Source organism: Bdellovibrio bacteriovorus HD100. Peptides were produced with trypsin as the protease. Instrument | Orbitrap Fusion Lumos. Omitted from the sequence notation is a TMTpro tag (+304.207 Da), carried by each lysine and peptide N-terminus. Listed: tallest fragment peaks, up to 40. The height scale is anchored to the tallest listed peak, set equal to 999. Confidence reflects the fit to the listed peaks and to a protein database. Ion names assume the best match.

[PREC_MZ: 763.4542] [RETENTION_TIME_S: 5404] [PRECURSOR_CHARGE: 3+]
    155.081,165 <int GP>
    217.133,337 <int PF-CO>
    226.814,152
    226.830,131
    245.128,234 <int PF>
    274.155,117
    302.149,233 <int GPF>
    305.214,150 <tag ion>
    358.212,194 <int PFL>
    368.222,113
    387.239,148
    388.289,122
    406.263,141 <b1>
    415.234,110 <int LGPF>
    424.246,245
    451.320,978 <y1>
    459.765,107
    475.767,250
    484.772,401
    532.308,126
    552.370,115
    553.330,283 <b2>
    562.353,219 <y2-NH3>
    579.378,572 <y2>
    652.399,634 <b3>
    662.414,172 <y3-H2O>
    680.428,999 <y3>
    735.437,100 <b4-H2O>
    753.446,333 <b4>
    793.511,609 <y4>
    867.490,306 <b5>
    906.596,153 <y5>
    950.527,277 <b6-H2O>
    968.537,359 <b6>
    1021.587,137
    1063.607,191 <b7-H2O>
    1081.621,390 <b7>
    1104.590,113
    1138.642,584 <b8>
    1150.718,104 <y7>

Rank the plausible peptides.
* TFVTNTLGPFLLTQK (confidence 99%)

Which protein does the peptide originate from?
Short chain dehydrogenase (atsC, Q6MHI6), residues 112 to 126.

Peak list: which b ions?
b1, b2, b3, b4, b5, b6, b7 and b8.

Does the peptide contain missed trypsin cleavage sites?
Missed sites: 0.